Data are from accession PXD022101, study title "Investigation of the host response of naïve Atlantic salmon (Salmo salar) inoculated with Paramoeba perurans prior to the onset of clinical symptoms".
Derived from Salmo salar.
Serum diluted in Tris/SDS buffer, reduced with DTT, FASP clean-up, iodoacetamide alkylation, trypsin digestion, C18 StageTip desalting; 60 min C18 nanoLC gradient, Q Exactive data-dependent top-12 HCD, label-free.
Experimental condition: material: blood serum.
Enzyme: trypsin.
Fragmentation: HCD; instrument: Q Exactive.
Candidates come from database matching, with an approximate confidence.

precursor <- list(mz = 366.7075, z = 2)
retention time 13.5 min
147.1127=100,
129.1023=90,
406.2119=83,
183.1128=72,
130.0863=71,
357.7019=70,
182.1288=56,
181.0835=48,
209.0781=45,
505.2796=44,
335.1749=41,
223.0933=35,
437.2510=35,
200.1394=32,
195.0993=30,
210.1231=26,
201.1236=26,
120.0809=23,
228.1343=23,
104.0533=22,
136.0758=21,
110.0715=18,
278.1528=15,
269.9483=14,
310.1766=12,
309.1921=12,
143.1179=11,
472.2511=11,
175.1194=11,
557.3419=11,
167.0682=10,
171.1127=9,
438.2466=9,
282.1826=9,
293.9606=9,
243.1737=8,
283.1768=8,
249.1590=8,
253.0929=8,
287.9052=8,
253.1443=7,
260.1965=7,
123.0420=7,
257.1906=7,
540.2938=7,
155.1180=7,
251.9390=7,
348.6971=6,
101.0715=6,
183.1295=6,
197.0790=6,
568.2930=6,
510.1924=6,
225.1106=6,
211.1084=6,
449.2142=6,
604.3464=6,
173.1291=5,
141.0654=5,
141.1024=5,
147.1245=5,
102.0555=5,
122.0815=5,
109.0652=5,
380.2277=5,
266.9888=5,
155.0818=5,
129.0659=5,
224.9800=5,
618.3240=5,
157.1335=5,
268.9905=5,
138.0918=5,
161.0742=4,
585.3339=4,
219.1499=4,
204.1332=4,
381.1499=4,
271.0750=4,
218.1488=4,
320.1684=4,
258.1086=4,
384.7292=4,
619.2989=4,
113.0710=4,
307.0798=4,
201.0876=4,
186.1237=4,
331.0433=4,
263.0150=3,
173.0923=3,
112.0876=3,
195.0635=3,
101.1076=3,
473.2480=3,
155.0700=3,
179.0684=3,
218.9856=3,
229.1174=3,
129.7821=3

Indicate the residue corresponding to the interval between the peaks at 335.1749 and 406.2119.
Taking the difference yields 71.0370, in agreement with alanine (A), residue mass 71.0371.

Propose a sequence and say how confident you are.
QVVAGMK - 99%

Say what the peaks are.
101.0715 a1; 101.1076 imm. K; 104.0533 imm. M; 129.0659 int(AG); 129.1023 y1-H2O; 130.0863 y1-NH3; 143.1179 int(VA-CO); 147.1127 y1; 171.1127 int(VA); 200.1394 a2; 210.1231 b2-H2O; 211.1084 b2-NH3; 228.1343 b2; 253.1443 y5 2+; 278.1528 y2; 309.1921 b3-H2O; 310.1766 b3-NH3; 335.1749 y3; 357.7019 precursor-H2O 2+; 380.2277 b4-H2O; 406.2119 y4; 437.2510 b5-H2O; 505.2796 y5; 568.2930 b6-H2O; 604.3464 y6

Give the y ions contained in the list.
y1, y2, y3, y4, y5 and y6.